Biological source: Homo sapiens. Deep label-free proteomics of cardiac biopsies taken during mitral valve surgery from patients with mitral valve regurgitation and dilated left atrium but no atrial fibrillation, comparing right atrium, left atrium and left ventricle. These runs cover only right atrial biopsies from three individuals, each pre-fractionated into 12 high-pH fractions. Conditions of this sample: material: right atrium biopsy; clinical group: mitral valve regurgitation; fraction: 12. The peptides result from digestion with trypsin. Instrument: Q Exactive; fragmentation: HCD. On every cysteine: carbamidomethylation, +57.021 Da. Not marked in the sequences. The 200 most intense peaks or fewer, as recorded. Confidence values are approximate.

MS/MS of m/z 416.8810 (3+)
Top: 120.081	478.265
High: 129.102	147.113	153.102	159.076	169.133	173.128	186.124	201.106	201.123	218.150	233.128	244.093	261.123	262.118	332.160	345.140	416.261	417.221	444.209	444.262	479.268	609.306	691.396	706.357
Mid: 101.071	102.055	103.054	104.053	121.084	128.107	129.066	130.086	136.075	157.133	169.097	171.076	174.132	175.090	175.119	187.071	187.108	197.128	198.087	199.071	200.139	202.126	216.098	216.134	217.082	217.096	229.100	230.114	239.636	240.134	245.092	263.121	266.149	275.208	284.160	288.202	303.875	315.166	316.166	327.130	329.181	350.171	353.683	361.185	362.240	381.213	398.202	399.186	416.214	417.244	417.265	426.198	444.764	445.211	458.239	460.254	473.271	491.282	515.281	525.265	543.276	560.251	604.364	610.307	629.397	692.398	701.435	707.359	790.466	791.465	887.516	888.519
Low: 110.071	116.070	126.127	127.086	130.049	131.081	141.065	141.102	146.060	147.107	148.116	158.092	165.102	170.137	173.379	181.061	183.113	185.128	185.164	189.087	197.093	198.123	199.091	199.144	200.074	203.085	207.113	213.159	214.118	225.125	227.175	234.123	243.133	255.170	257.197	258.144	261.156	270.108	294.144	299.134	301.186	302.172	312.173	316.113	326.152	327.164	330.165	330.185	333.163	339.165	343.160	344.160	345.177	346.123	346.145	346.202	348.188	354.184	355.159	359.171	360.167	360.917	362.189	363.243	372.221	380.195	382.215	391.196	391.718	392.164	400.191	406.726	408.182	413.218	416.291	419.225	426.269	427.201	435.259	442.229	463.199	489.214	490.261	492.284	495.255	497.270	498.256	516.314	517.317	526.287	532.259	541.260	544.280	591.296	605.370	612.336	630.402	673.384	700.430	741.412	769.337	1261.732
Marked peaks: 147.11 is y1 +K, 218.15 is y2 +A, 381.21 is y3 +Y, 478.27 is y4 +P, 239.64 is y4^2, 609.31 is y5 +M, 706.36 is y6 +P, 353.68 is y6^2, 201.12 is b2 +VT, 258.14 is b3 +G, 329.18 is b4 +A, 444.21 is b5 +D, 543.28 is b6 +V, 129.10 is y1-H2O, 130.09 is y1-NH3, 200.14 is y2-H2O, 460.25 is y4-H2O, 183.11 is b2-H2O, 240.13 is b3-H2O, 426.20 is b5-H2O, 525.27 is b6-H2O, 173.13 is a2, 301.19 is a4, 416.21 is a5, 515.28 is a6, 230.11 is internal TGA, 244.09 is internal GAD, 326.15 is internal PMP, 332.16 is internal PYA, 343.16 is internal GADV, 345.14 is internal TGAD, 392.16 is internal MPY, 463.20 is internal MPYA, 489.21 is internal PMPY, 560.25 is internal PMPYA, 104.05 is imm M, 136.08 is imm Y, 148.12 is y1 isotope, 174.13 is a2 isotope, 202.13 is b2 isotope, 330.19 is b4 isotope, 333.16 is internal PYA isotope, 346.15 is internal TGAD isotope, 354.18 is y6^2 isotope, 382.22 is y3 isotope, 427.20 is b5-H2O isotope, 445.21 is b5 isotope, 479.27 is y4 isotope, 544.28 is b6 isotope, 610.31 is y5 isotope, 707.36 is y6 isotope
Top candidate: VTGADVPMPYAK, probability 99%
Theoretical neutral mass: 1247.6220 Da; Share of listed intensity explained: 41%; Protein: Pyruvate dehydrogenase E1 component subunit beta, mitochondrial (PDHB, P11177); Taxon: Homo sapiens; Residues whose order the peaks leave open: V1-T2